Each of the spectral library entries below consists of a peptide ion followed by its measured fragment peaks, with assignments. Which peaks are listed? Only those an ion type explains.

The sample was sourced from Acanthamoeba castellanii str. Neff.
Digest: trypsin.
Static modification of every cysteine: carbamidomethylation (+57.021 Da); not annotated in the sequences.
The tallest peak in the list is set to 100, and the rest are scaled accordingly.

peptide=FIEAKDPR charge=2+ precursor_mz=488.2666
102.0555 2 imm E
112.0873 1 imm R-NH3
120.0812 11 imm F
175.1192 12 y(1)
200.1393 2 internal AK
233.1649 22 a(2)
254.1623 2 y(2)-H2O
255.1447 3 y(2)-NH3
261.1596 8 b(2)
272.1718 100 y(2)
315.1664 3 internal AKD
329.1806 1 internal EAK
390.2018 7 b(3)
444.2089 8 internal EAKD
461.2415 3 b(4)
586.3329 4 y(5)
589.3336 2 b(5)
686.3511 6 b(6)-H2O
704.3620 25 b(6)
715.3734 16 y(6)
Confidence: confident

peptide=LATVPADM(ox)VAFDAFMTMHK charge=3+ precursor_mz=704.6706
104.0534 4 imm M
110.0717 10 imm H
120.0811 14 imm F
130.0865 2 y(1)-NH3
141.1019 4 internal PA-CO
147.1133 5 y(1)
157.1337 13 a(2)
169.0973 4 internal PA
173.0928 2 internal AT
173.1286 16 internal TV-CO
183.1133 3 internal TV-H2O
185.1285 19 b(2)
197.1292 1 internal VP
201.1234 6 internal TV
219.1147 2 internal AF
263.0703 3 internal DM(ox)
266.1612 4 y(2)-H2O
268.1656 35 b(3)-H2O
269.1064 2 internal MH
284.1257 9 internal PAD
284.1715 9 y(2)
286.1761 20 b(3)
334.1067 2 internal ADM(ox)
334.1414 2 internal AFD
357.2493 4 a(4)
362.1387 3 internal DM(ox)V
367.2341 10 b(4)-H2O
385.2451 2 b(4)
415.2108 4 y(3)
431.1590 14 internal PADM(ox)
516.2609 8 y(4)
530.2275 15 internal PADM(ox)V
601.2657 9 internal PADM(ox)VA
647.3002 9 y(5)
748.3361 3 y(13)-CH4SO^2
780.3381 2 y(13)^2
794.3680 7 y(6)
855.3751 2 y(15)-H2O^2
855.8746 4 y(15)-NH3^2
980.4299 10 y(8)
1127.5020 27 y(9)
1180.5214 3 y(10)-H2O
1198.5399 39 y(10)
1297.6086 7 y(11)
1630.7112 5 y(14)
1663.7568 24 y(15)-CH4SO
1727.7560 100 y(15)
Confidence: confident

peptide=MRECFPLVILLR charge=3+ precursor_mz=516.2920
104.0533 3 imm M
120.0813 32 imm F
175.1195 21 y(1)
183.1495 11 internal PL-CO
185.1642 3 internal LV-CO
199.1812 3 internal IL-CO
211.1440 7 internal PL
213.1607 3 internal LV
227.1759 3 internal IL
271.1758 4 y(2)-NH3
288.2025 12 y(2)
310.2128 3 internal PLV
362.6454 3 b(5)^2
384.2621 4 y(3)-NH3
401.2879 24 y(3)
514.3708 77 y(4)
549.2231 2 a(4)
577.2248 31 b(4)
613.4392 100 y(5)
696.2969 70 a(5)
724.2907 81 b(5)
726.5187 29 y(6)
793.3507 14 a(6)
821.3417 18 b(6)
823.5772 24 y(7)
906.4323 21 a(7)
934.4284 39 b(7)
1005.4952 4 a(8)
1033.4847 12 b(8)
Confidence: confident